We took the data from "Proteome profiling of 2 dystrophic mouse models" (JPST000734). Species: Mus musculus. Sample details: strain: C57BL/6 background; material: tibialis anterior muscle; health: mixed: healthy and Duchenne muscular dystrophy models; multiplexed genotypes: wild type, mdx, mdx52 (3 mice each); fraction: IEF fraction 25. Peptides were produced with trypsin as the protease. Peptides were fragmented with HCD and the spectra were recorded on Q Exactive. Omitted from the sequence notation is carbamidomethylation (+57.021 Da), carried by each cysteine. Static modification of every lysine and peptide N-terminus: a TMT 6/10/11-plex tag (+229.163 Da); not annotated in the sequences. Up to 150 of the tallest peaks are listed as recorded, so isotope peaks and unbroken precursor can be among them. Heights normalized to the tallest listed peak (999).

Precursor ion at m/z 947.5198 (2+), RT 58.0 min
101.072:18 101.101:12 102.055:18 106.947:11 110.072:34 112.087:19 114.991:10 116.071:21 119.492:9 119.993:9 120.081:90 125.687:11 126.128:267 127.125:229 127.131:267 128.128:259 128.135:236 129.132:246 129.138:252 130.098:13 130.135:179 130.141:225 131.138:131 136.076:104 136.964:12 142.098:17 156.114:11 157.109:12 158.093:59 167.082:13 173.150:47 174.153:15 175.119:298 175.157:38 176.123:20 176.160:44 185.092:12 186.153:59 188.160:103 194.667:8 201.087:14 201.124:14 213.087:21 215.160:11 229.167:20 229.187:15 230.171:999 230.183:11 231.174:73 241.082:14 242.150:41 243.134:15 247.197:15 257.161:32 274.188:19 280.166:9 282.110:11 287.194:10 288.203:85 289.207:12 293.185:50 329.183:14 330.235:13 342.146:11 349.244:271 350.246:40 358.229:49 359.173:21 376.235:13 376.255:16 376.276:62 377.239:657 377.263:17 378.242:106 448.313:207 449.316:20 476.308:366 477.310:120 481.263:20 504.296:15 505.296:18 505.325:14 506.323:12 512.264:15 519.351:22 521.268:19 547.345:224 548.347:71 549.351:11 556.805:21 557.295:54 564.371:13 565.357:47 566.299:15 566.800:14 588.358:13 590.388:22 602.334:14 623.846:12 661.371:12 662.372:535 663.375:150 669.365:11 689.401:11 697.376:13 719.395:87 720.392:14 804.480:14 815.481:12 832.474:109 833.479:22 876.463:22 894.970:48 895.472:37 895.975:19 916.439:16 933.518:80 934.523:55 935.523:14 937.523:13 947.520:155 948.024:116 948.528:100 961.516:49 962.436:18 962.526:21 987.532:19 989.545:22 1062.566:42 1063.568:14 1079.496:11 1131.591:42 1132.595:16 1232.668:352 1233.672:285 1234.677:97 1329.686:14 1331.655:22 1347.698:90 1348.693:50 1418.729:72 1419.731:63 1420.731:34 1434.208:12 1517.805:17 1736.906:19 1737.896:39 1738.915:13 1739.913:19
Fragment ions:
101.072	immonium Q
102.055	immonium E
112.087	immonium R-17
120.081	immonium F
126.128	reporter ion
127.125	reporter ion
127.131	reporter ion
128.128	reporter ion
128.135	reporter ion
129.132	reporter ion
129.138	reporter ion
130.135	reporter ion
130.141	reporter ion
131.138	reporter ion
157.109	y1-18
158.093	y1-17
175.119	y1
176.123	y1 isotope
201.124	SI internal
230.171	cleaved tag
231.174	cleaved tag isotope
242.150	IQ internal
243.134	IE internal
257.161	y2-17
274.188	y2
329.183	SIQ internal
349.244	a1
350.246	a1 isotope
359.173	QMV internal
377.239	b1
378.242	b1 isotope
448.313	a2
449.316	a2 isotope
476.308	b2
477.310	b2 isotope
504.296	y4
519.351	a3
547.345	b3
548.347	b3 isotope
549.351	b3 2nd isotope
662.372	b4
663.375	b4 isotope
719.395	b5
720.392	b5 isotope
804.480	a6
832.474	b6
833.479	b6 isotope
933.518	y8
934.523	y8 isotope
935.523	y8 2nd isotope
947.520	prec^2+
948.024	prec^2+ isotope
948.528	prec^2+ 2nd isotope
961.516	b7
962.526	b7 isotope
1062.566	b8
1063.568	b8 isotope
1131.591	b9-18
1132.595	b9-18 isotope
1232.668	y11
1233.672	y11 isotope
1234.677	y11 2nd isotope
1329.686	y12-18
1347.698	y12
1348.693	y12 isotope
1418.729	y13
1419.731	y13 isotope
1420.731	y13 2nd isotope
1517.805	y14
Ranking: {"FVAN[Deamidated]GIETSIQMVVR": "high"}
Molecular formula: C81[13C]4H141N20[15N]O25S | Monoisotopic mass: 1893.0233 Da | Backbone bonds with an ion: 11 of 14 | From protein: Obscurin (Obscn, A2AAJ9) | Organism: Mus musculus | Measured neutral mass: 1893.025 Da | Order taken from the database: S9-Q11, M12-V13